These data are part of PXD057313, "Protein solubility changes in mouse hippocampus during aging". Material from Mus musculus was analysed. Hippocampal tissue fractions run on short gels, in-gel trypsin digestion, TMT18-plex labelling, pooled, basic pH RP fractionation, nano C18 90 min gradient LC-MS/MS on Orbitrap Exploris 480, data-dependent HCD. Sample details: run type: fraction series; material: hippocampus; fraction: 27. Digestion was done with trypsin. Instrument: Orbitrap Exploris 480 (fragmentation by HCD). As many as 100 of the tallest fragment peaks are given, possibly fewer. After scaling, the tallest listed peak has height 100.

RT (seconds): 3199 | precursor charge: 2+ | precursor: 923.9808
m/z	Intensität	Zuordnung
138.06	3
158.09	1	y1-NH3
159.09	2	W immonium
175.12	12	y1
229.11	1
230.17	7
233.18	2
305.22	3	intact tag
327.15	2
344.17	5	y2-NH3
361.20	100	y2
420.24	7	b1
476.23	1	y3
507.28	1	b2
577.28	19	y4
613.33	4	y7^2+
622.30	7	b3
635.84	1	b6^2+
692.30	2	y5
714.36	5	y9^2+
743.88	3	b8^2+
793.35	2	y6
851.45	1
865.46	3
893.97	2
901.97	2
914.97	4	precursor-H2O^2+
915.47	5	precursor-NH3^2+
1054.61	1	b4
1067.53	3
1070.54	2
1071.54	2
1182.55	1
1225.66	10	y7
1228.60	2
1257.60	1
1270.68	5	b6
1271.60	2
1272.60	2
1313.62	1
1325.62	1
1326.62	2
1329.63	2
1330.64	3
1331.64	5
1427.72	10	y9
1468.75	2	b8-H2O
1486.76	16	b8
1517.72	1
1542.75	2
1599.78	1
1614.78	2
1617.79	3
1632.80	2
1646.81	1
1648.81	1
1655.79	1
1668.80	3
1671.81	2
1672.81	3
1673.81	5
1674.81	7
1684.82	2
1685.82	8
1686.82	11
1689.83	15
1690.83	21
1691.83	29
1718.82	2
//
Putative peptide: [TMTpro]-DSDK[TMTpro]TDTDWR
Chance of being right: 99%
Mods: a TMTpro tag on the N-terminus and a TMTpro tag on K4 | Molecular formula: C66[13C]14H125N17[15N]4O28 | Calculated monoisotopic mass: 1845.9354 Da | Mass error: +6.3 ppm | Share of listed intensity explained: 57% | Bonds covered: 9 of 9 | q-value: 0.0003 | Protein match: Eukaryotic translation initiation factor 4B (Eif4b, Q8BGD9) | Organism: Mus musculus | Stretches of unproven order: none